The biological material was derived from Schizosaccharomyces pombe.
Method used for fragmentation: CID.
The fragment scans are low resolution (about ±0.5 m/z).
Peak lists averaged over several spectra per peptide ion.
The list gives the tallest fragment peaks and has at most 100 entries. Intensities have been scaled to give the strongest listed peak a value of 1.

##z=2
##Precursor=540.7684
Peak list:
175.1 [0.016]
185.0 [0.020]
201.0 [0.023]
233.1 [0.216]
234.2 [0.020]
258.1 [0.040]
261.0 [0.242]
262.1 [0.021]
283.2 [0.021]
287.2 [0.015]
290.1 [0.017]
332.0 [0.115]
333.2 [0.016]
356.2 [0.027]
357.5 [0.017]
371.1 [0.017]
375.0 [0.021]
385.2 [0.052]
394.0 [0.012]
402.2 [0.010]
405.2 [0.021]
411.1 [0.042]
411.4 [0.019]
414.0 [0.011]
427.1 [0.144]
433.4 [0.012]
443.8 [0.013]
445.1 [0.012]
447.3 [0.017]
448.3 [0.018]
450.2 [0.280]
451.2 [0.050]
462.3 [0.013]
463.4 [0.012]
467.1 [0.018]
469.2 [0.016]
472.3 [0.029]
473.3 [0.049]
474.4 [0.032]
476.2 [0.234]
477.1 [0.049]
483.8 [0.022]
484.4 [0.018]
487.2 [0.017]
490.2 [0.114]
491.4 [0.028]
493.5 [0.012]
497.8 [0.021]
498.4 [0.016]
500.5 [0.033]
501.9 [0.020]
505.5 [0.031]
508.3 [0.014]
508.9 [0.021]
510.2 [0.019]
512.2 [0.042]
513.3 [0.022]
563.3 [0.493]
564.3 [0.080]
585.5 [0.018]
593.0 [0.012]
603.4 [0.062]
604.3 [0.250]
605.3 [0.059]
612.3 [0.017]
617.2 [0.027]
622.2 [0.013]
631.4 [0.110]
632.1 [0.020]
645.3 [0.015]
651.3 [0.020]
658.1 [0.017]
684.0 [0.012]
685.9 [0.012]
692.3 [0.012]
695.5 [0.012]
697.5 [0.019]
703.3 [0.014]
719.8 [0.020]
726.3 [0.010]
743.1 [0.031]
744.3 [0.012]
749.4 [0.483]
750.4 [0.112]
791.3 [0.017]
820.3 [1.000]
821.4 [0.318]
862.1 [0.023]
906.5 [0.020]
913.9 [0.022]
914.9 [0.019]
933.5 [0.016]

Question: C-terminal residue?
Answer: Residue: arginine (R).

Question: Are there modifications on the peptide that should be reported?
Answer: Yes, namely carbamidomethylation on C6.

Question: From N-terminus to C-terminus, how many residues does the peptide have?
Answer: Residues: 8.

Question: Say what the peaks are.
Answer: 450.2 y3 +C[+57.0215]DR, 563.3 y4 +L, 749.4 y5 +W, 820.3 y6 +A, 261.0 b2 +FL, 631.4 b5 +AWL, 906.5 b7 +C[+57.0215]D, 233.1 a2, 603.4 a5, 451.2 y3 M+1, 564.3 y4 M+1, 750.4 y5 M+1, 821.4 y6 M+1

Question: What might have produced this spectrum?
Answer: FLAWLC[+57.0215]DR [secure]